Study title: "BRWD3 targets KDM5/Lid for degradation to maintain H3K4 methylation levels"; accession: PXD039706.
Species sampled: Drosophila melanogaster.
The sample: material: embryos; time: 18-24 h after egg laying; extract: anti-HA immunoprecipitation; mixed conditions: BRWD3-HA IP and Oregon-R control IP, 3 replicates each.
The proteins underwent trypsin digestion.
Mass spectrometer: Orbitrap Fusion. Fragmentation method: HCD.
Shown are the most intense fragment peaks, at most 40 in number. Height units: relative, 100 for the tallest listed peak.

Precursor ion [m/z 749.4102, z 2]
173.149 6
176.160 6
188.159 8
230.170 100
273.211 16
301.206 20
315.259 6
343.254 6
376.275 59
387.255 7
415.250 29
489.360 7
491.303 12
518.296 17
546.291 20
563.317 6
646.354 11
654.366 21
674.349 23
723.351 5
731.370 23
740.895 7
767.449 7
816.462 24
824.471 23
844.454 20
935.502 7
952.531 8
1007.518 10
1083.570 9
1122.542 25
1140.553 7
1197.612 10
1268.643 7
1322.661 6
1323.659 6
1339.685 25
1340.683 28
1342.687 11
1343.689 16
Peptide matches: {"[+229.1629]-ANMQGLYDK[+229.1629]": "confident"}
Modified residues: a TMT 6/10/11-plex tag on the N-terminus and a TMT 6/10/11-plex tag on K9
Elemental formula: C60[13C]8H110N14[15N]2O19S
Monoisotopic mass: 1496.8063 Da
Error: -0.3 ppm
Intensity explained: 77%
Bonds covered: 8 of 8
Observed mass: 1496.806 Da
Order not shown by the fragments: none
Marked peaks:
173.149 6 unassigned
176.160 6 unassigned
188.159 8 unassigned
230.170 100 cleaved tag
273.211 16 a1
301.206 20 b1
315.259 6 unassigned
343.254 6 unassigned
376.275 59 y1
387.255 7 a2
415.250 29 b2
489.360 7 unassigned
491.303 12 y2
518.296 17 a3
546.291 20 b3
563.317 6 unassigned
646.354 11 a4
654.366 21 y3
674.349 23 b4
723.351 5 unassigned
731.370 23 b5
740.895 7 precursor-NH3^2
767.449 7 y4
816.462 24 a6
824.471 23 y5
844.454 20 b6
935.502 7 y6-NH3
952.531 8 y6
1007.518 10 b7
1083.570 9 y7
1122.542 25 b8
1140.553 7 unassigned
1197.612 10 y8
1268.643 7 unassigned
1322.661 6 unassigned
1323.659 6 unassigned
1339.685 25 unassigned
1340.683 28 unassigned
1342.687 11 unassigned
1343.689 16 unassigned